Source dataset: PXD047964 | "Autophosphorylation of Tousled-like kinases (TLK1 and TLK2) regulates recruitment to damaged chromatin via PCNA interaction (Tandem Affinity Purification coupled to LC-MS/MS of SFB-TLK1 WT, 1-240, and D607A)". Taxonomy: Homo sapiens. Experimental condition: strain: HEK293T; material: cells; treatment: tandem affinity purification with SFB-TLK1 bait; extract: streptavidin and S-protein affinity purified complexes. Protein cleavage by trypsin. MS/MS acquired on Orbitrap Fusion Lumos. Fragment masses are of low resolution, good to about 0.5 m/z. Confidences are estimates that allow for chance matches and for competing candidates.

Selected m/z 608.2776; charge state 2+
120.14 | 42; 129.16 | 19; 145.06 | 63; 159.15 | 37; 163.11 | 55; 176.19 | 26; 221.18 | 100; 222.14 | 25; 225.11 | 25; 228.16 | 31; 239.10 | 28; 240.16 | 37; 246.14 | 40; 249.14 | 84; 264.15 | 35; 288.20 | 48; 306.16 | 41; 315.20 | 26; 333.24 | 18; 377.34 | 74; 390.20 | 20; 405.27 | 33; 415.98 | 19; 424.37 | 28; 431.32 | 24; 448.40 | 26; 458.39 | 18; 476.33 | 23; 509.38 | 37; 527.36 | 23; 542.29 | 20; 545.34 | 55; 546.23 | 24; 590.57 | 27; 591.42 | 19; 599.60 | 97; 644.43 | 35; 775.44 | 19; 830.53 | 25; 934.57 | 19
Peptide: FTGVASGSTGSTGS 0.99
PTMs: none; Share of listed intensity explained: 48%; Bond coverage: 7 of 13; From protein: Serine/threonine-protein kinase tousled-like 1 (TLK1, Q9UKI8); Protein's organism: Homo sapiens; Peptide ends: one end was not made by the enzyme
Annotated peaks: y(2) = 163.11 | y(3) = 264.15 | y(6) = 509.38 | b(2) = 249.14 | b(3) = 306.16 | b(4) = 405.27 | b(5) = 476.33 | y(4)-18 = 333.24 | y(5)-18 = 390.20 | b(3)-18 = 288.20 | b(5)-18 = 458.39 | b(6)-18 = 545.34 | a(2) = 221.18 | precursor-18^2 = 599.60 | b(6)-18 iso1 = 546.23